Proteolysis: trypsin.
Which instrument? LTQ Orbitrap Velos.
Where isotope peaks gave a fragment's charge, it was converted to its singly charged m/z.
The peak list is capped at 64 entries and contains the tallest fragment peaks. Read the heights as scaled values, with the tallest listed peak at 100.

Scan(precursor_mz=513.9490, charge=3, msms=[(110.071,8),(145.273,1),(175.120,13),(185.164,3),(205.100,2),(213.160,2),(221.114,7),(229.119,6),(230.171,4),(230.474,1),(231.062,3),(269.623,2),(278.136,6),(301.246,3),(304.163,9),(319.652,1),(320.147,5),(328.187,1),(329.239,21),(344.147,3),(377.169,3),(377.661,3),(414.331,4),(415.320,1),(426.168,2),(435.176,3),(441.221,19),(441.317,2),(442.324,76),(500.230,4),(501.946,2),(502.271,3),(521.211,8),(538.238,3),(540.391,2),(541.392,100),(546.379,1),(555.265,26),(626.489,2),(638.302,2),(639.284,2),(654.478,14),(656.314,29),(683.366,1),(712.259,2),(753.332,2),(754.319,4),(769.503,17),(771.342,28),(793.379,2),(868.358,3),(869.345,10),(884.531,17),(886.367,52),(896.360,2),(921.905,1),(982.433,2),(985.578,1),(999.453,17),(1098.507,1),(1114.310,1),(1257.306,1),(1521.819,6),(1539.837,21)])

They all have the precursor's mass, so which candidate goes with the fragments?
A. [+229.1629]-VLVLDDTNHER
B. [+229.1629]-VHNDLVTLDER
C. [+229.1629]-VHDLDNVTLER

It's A: [+229.1629]-VLVLDDTNHER. For the b and y ions, the match counts are 19 for A, 4 for B and 4 for C.

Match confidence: very high
Assignments:
b(3): 541.392
b(2): 442.324
y(7): 886.367
y(5): 656.314
y(6): 771.342
y(4): 555.265
b(1): 329.239
precursor: 1539.837
y(3): 441.221
b(6): 884.531
b(5): 769.503
y(8): 999.453
b(4): 654.478
y(1): 175.120
y(7)-NH3: 869.345
y(2): 304.163
Imm-H: 110.071
y(3) 2+: 221.114
y(4) 2+: 278.136
LD internal: 229.119
y(5)-NH3 2+: 320.147
whole tag: 230.171
y(6)-NH3: 754.319
a(2): 414.331
y(8) 2+: 500.230
y(7)-H2O: 868.358
y(4)-NH3: 538.238
y(6)-H2O 2+: 377.169
LDD internal: 344.147
y(7)-NH3 2+: 435.176
a(1): 301.246
DD internal: 231.062
y(6)-NH3 2+: 377.661
LV-CO internal: 185.164
y(8)-NH3: 982.433
y(4)-NH3 2+: 269.623
y(5)-NH3: 639.284
y(6)-H2O: 753.332
LV internal: 213.160
y(5)-H2O: 638.302
b(7): 985.578
b(10) 2+: 683.366
y(5)-H2O 2+: 319.652
VLD internal: 328.187